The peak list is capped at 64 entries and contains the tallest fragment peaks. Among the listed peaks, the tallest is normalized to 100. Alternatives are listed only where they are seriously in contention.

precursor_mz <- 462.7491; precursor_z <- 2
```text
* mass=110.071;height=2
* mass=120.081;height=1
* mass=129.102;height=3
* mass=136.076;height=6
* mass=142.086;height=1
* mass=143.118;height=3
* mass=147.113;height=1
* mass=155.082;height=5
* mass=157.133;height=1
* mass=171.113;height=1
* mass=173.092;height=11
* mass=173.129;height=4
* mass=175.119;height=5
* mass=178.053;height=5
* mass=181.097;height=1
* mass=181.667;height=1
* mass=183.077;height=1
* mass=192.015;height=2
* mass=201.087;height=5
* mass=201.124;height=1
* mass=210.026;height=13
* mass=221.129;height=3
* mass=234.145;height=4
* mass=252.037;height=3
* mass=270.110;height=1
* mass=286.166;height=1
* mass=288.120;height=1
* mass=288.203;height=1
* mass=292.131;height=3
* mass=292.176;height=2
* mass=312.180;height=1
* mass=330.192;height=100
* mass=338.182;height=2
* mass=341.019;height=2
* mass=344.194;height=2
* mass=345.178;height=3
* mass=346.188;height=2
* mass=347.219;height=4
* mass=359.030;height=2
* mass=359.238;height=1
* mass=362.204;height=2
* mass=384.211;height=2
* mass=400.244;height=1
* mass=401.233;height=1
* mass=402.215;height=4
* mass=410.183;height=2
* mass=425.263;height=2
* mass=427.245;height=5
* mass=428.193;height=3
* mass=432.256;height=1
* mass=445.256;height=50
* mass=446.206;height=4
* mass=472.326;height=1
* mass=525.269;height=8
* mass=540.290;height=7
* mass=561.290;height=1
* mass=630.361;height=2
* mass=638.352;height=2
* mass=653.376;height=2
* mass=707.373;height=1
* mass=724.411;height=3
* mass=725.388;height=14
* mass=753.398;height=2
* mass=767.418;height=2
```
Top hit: EAAIDLHR
Est. probability: 0.90
Modified residues: none; Formula: C39H65N13O13; Theoretical neutral mass: 923.4825 Da; Precursor error: +1.3 ppm; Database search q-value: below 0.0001; Taxon: Mycobacterium tuberculosis; Neutral mass: 923.484 Da; Order not shown by the fragments: E1-A2
Ion assignments: 173.092 is a2 | 540.290 is y4 | 175.119 is y1 | 201.087 is b2 | 724.411 is y6 | 425.263 is y3 | 653.376 is y5 | 110.071 is immonium H | 183.077 is b2-H2O | 312.180 is y2

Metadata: The material is from Mycobacterium tuberculosis H37Rv. Digestion was done with trypsin. Instrument = Orbitrap Eclipse.